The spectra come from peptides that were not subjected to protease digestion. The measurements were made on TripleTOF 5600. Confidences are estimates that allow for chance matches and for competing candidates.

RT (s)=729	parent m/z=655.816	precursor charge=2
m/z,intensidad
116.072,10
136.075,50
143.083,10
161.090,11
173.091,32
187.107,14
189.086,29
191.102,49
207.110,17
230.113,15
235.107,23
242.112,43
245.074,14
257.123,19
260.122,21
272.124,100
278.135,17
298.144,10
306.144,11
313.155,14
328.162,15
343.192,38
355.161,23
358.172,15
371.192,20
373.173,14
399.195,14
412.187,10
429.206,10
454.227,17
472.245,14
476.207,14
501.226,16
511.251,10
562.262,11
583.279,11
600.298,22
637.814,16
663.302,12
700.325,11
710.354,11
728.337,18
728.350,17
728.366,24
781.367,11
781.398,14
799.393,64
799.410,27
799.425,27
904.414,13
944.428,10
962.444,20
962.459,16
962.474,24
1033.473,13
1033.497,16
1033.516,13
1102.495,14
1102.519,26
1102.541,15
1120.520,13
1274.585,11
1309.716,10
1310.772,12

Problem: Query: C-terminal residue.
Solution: A (alanine).

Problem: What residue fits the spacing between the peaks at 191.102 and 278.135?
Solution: The match is serine (S): gap 87.033, residue mass 87.032.

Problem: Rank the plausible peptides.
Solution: VGDVTGAQAYASTA
Chance of being right: 99%

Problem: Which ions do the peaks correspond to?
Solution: Y immonium at 136.075; int. ST-CO at 161.090; y2-H2O at 173.091; int. ST at 189.086; y2 at 191.102; int. TGA at 230.113; int. AY at 235.107; int. GAQ at 257.123; y3-H2O at 260.122; b3 at 272.124; y3 at 278.135; int. AYA at 306.144; int. GAQA at 328.162; int. TGAQ at 358.172; b4 at 371.192; int. GDVT at 373.173; b5-H2O at 454.227; b5 at 472.245; b6-H2O at 511.251; y6 at 583.279; b7 at 600.298; b8-H2O at 710.354; b8 at 728.350; b9 at 799.393; b10 at 962.459; b11 at 1033.497; b12-H2O at 1102.519; b12 at 1120.520

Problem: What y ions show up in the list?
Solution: y2, y3 and y6.

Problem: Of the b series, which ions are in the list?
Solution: b3, b4, b5, b7, b8, b9, b10, b11 and b12.

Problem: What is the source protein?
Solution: Interferon-induced transmembrane protein 2 (IFITM2, Q01629), residues 89 to 102; number of other genes with the same peptide: 2.

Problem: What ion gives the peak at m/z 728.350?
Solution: The peak at m/z 728.350 belongs to b8, i.e. the first 8 residues (VGDVTGAQ), charge 1+.